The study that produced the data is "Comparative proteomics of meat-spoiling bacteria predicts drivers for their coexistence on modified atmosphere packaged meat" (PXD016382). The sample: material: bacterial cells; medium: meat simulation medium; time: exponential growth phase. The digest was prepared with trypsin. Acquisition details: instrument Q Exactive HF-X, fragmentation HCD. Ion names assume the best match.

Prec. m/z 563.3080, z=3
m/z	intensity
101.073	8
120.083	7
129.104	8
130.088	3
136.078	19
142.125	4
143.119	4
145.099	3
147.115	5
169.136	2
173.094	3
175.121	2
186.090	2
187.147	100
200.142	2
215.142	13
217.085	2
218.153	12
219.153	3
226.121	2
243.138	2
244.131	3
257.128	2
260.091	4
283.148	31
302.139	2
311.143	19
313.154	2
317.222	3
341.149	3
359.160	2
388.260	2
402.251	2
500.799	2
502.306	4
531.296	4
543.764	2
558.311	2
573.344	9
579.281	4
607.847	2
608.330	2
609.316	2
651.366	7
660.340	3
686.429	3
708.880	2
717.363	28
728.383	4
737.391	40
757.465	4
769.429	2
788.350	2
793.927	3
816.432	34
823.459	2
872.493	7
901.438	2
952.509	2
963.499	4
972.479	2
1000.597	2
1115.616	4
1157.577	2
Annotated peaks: 147.115 (y(1)) | 218.153 (y(2)) | 317.222 (y(3)) | 388.260 (y(4)) | 502.306 (y(5)) | 573.344 (y(6)) | 686.429 (y(7)) | 757.465 (y(8)) | 872.493 (y(9)) | 1000.597 (y(10)) | 500.799 (y(10) 2+) | 1115.616 (y(11)) | 558.311 (y(11) 2+) | 607.847 (y(12) 2+) | 651.366 (y(13) 2+) | 708.880 (y(14) 2+) | 737.391 (y(15) 2+) | 793.927 (y(16) 2+) | 215.142 (b(2)) | 129.104 (y(1)-H2O) | 130.088 (y(1)-NH3) | 200.142 (y(2)-H2O) | 728.383 (y(15)-H2O 2+) | 187.147 (a(2)) | 186.090 (internal AN) | 244.131 (internal DK) | 257.128 (internal ANA) | 260.091 (internal GDS) | 302.139 (internal DSV) | 359.160 (internal DKD)
Rank 1: TIGDSVDKDAIANAVAK (confidence 99%)
Chemical formula: C71H122N20O27
Calculated mass: 1686.8788 Da
Precursor mass error: +13.8 ppm
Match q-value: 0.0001
Source protein: CAP-Gly protein (RAK27_13375, A0AAW9K871)
Neutral mass: 1686.902 Da
Residues the ladder does not order: none
Probable second peptide in the scan: YFVGEELNR, charge 2, m/z 563.79; its peaks: 175.121 (y(1)) | 311.143 (b(2)) | 402.251 (y(3)) | 531.296 (y(4)) | 660.340 (y(5)) | 717.363 (y(6)) | 816.432 (y(7)) | 963.499 (y(8))